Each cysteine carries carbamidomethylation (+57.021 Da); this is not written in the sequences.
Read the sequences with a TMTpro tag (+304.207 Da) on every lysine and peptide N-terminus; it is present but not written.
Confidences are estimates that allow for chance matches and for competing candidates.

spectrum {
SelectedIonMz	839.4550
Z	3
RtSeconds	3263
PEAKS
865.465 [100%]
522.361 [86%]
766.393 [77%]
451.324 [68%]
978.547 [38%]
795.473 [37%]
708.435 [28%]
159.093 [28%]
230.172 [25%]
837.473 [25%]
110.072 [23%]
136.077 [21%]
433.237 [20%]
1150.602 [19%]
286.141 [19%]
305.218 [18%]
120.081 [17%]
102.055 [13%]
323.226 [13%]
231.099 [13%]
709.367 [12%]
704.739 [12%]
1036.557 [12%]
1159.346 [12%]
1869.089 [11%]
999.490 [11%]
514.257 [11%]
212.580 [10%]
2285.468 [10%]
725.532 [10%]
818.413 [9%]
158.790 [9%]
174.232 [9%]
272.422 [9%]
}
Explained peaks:
- y(1), 451.32
- y(2), 522.36
- y(3), 708.44
- y(4), 795.47
- b(4), 709.37
- b(5), 766.39
- b(6), 865.47
- b(7), 978.55
- b(9), 1150.60
- a(6), 837.47
- internal TE, 231.10
- internal EGV, 286.14
- immonium E, 102.06
- immonium W, 159.09
- cleaved tag, 305.22
Shortlist:
1. STSEGVIGDLDTEISWAK (high, 99%)
Elemental formula: C98[13C]14H180N22[15N]4O38
Theoretical neutral mass: 2515.3303 Da
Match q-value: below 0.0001
Protein's organism: Mus musculus
Order not shown by the fragments: S1-E4, G8-D9, L10-I14

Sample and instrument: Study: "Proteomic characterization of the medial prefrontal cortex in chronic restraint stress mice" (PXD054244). organism=Mus musculus. Sample details: material: medial prefrontal cortex. Peptides were generated by digestion with trypsin. Data acquired on Orbitrap Fusion Lumos.